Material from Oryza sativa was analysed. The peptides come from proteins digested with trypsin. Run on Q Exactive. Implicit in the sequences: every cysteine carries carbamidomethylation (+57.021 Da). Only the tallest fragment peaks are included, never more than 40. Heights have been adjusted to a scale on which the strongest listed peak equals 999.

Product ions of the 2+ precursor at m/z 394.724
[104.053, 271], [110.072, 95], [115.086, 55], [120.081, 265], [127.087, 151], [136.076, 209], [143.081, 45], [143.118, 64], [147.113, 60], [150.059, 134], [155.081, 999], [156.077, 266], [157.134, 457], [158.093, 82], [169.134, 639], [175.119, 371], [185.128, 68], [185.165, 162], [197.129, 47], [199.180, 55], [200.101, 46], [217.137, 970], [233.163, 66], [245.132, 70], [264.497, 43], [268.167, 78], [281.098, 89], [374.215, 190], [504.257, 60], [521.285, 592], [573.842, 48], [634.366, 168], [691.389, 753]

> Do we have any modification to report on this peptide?
No, there is none to report.

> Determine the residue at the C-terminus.
R = arginine.

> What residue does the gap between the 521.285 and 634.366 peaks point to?
The interval measures 113.081 and matches leucine or isoleucine (L/I), residue mass 113.084.

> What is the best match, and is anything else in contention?
PGIFAQR
How sure: highly likely
Next best: -

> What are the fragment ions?
155.08 b2, 691.39 y6, 521.29 y4, 175.12 y1, 120.08 imm(F), 374.22 y3, 634.37 y5, 127.09 a2, 158.09 y1-NH3, 268.17 b3, 504.26 y4-NH3, 200.10 internal AQ

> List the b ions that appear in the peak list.
b2 and b3.

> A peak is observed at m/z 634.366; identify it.
The signal at m/z 634.366 corresponds to y5, namely the last 5 residues (IFAQR), charge 1+.